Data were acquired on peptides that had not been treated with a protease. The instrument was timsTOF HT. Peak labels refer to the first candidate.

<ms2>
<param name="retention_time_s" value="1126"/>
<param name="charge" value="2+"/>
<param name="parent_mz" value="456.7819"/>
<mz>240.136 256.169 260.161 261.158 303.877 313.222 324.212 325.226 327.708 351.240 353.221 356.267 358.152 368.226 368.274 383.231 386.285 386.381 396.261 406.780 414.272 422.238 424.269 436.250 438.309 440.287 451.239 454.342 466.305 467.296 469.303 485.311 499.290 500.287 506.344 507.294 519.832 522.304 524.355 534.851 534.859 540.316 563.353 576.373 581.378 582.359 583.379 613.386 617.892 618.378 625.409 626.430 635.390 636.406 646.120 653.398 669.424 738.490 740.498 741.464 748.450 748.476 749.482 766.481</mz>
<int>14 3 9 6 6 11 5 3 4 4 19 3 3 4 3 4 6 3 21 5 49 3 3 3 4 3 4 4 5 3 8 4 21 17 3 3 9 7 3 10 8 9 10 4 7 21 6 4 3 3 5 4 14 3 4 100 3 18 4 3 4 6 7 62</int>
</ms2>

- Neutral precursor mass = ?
  Multiplying (m/z − 1.00728) by 2 gives a neutral mass of 911.549 Da.

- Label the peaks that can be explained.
  y2 +LQ (260.161), y5 +PAA (499.290), b4 (414.272), b5^2 +P (256.169), b6 +A (582.359), b7 +A (653.398), b8 +L (766.481), b4-18 (396.261), b7-18 (635.390), b8-18 (748.476), a8 (738.490), internal PAA (240.136), internal IPAA (353.221), internal ATIP (383.231)

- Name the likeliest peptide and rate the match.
  1) KATIPAALQ - strong

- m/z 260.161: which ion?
  The ion y2 accounts for m/z 260.161: the last 2 residues (LQ), charge 1+.

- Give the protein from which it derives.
  Sterol 26-hydroxylase, mitochondrial (Cyp27a1, Q9DBG1), residues 31 to 39.

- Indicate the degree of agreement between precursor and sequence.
  Error +5.7 ppm vs. calculated m/z 456.7793.